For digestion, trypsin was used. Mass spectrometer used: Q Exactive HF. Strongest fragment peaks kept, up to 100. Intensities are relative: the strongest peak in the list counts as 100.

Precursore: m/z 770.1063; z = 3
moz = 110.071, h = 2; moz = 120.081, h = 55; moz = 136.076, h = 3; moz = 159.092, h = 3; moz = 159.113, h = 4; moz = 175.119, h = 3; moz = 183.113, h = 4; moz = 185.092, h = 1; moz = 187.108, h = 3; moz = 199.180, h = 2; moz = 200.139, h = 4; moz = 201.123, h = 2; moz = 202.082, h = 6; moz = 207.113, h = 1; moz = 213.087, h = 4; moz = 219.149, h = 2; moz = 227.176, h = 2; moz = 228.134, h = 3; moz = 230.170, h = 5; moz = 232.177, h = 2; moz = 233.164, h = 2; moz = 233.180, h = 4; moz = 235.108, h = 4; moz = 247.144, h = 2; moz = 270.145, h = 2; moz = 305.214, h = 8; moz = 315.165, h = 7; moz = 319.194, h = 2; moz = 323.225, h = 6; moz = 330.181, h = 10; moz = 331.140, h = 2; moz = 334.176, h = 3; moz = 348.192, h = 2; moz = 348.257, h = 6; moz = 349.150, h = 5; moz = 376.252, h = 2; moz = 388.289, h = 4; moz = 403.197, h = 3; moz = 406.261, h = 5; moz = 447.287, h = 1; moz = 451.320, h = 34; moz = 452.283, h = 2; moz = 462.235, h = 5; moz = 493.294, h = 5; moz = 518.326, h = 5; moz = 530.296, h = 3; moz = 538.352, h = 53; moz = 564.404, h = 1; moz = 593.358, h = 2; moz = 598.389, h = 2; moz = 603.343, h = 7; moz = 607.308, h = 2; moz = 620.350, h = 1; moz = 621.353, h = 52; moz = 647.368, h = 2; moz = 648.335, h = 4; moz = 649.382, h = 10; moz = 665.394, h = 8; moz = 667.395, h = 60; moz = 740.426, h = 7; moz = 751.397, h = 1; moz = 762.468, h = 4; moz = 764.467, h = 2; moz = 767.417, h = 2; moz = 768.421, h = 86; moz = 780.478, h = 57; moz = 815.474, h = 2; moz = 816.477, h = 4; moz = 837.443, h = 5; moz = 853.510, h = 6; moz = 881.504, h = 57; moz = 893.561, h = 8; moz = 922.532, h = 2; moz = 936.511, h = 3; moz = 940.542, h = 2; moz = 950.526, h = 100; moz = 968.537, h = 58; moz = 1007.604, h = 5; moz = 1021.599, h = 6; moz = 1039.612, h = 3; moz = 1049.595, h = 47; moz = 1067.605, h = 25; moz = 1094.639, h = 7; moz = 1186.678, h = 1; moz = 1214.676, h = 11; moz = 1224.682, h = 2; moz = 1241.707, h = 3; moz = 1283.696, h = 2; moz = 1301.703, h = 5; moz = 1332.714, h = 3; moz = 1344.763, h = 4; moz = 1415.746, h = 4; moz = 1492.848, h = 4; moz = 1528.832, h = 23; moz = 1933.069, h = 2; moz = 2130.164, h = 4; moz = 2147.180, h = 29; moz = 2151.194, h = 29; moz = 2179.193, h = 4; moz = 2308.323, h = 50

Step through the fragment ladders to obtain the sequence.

With m/z 770.1063 and charge 3+, the precursor has a neutral mass of 2307.297 Da.

y series, read from the C-terminus, beginning at water plus a proton (19.018):
y1 451.320: +432.302 = K(+304.21)
y2 538.352: +87.032 = S
y3 667.395: +129.043 = E
y4 780.478: +113.083 = L/I
y5 893.561: +113.083 = L/I
y6 1007.604: +114.043 = N
y7 1094.639: +87.035 = S
y8 1241.707: +147.068 = F
Difference between MH+ and the last y ion: 1066.60 = a gap, not read here

b fragments, read from the N-terminus, starting with one proton (1.007):
b1 406.261: +405.254 = T with the terminal +304.21
b2 493.294: +87.033 = S
b3 621.353: +128.059 = Q
b4 768.421: +147.068 = F
b5 881.504: +113.083 = L/I
b6 968.537: +87.033 = S
b7 1067.605: +99.068 = V
b8 1214.676: +147.071 = F
b9 1301.703: +87.027 = S
b10 1415.746: +114.043 = N
b11 1528.832: +113.086 = L/I

For the matched peptide, (tmtpro)-TSQFISVFSNLLESK(tmtpro), the calculated mass is 2307.297 Da. The ladders do not distinguish L from I.

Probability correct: 0.99
Fragment matches: [(120.08, "imm. F"), (159.11, "internal SV-CO"), (183.11, "internal IS-H2O"), (187.11, "internal SV"), (199.18, "internal LL-CO"), (200.14, "internal NL-CO"), (201.12, "internal IS"), (202.08, "internal SN"), (207.11, "internal FS-CO"), (219.15, "internal VF-CO"), (227.18, "internal LL"), (228.13, "internal NL"), (235.11, "internal FS"), (247.14, "internal VF"), (305.21, "intact tag"), (315.17, "internal SNL"), (330.18, "internal FIS-H2O"), (331.14, "internal FSN-H2O"), (334.18, "internal SVF"), (348.19, "internal FIS"), (349.15, "internal FSN"), (406.26, "b1+"), (447.29, "y5++"), (451.32, "y1+"), (462.24, "internal FSNL"), (493.29, "b2+"), (538.35, "y2+"), (593.36, "a3+"), (603.34, "b3-H2O+"), (621.35, "b3+"), (649.38, "y3-H2O+"), (667.40, "y3+"), (740.43, "a4+"), (751.40, "b4-NH3+"), (762.47, "y4-H2O+"), (768.42, "b4+"), (780.48, "y4+"), (853.51, "a5+"), (881.50, "b5+"), (893.56, "y5+"), (940.54, "a6+"), (950.53, "b6-H2O+"), (968.54, "b6+"), (1007.60, "y6+"), (1039.61, "a7+"), (1049.60, "b7-H2O+"), (1067.61, "b7+"), (1094.64, "y7+"), (1186.68, "a8+"), (1214.68, "b8+"), (1224.68, "y8-NH3+"), (1241.71, "y8+"), (1283.70, "b9-H2O+"), (1301.70, "b9+"), (1415.75, "b10+"), (1528.83, "b11+")]